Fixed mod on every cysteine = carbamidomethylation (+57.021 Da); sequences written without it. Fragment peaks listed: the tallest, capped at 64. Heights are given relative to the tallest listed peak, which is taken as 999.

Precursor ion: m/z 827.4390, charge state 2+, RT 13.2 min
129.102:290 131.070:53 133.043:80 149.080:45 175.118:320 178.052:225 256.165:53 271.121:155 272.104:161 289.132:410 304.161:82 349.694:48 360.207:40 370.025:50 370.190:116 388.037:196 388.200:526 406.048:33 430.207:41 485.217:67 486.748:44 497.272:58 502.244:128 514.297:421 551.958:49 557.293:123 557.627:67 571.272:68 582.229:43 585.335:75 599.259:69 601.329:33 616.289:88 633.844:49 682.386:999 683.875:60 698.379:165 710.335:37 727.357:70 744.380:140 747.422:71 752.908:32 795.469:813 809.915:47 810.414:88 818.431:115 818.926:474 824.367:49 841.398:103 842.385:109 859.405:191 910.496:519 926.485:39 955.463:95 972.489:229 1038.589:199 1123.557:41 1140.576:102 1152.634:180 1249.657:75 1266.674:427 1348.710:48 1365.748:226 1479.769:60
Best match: CKVNNKDLPAPIER 99%
Calculated monoisotopic mass: 1652.8668 Da
Explained intensity: 81%
Bond coverage: 12 of 13
Neutral mass: 1652.863 Da
Order taken from the database: P11-I12
Peak annotations:
129.102 290 unassigned
131.070 53 unassigned
133.043 80 a1
149.080 45 unassigned
175.118 320 y1
178.052 225 unassigned
256.165 53 unassigned
271.121 155 b2-H2O
272.104 161 b2-NH3
289.132 410 b2
304.161 82 y2
349.694 48 unassigned
360.207 40 a3
370.025 50 unassigned
370.190 116 b3-H2O
388.037 196 unassigned
388.200 526 b3
406.048 33 unassigned
430.207 41 b7++
485.217 67 b4-NH3
486.748 44 b8++
497.272 58 y4-NH3
502.244 128 b4
514.297 421 y4
551.958 49 unassigned
557.293 123 unassigned
557.627 67 unassigned
571.272 68 unassigned
582.229 43 unassigned
585.335 75 y5
599.259 69 b5-NH3
601.329 33 unassigned
616.289 88 b5
633.844 49 y11++
682.386 999 y6
683.875 60 unassigned
698.379 165 unassigned
710.335 37 unassigned
727.357 70 b6-NH3
744.380 140 b6
747.422 71 y13++
752.908 32 unassigned
795.469 813 y7
809.915 47 unassigned
810.414 88 unassigned
818.431 115 parent-H2O++
818.926 474 parent-NH3++
824.367 49 unassigned
841.398 103 b7-H2O
842.385 109 b7-NH3
859.405 191 b7
910.496 519 y8
926.485 39 unassigned
955.463 95 b8-NH3
972.489 229 b8
1038.589 199 y9
1123.557 41 b10-NH3
1140.576 102 b10
1152.634 180 y10
1249.657 75 y11-NH3
1266.674 427 y11
1348.710 48 y12-NH3
1365.748 226 y12
1479.769 60 b13

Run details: The biological source of the sample is Mus musculus. The sample: strain: C57BL/6; material: testis lysate; treatment: control mouse IgG immunoprecipitation; extract: co-immunoprecipitation on Protein G beads. Digestion enzyme: trypsin. Spectra from Q Exactive HF, fragmentation method HCD.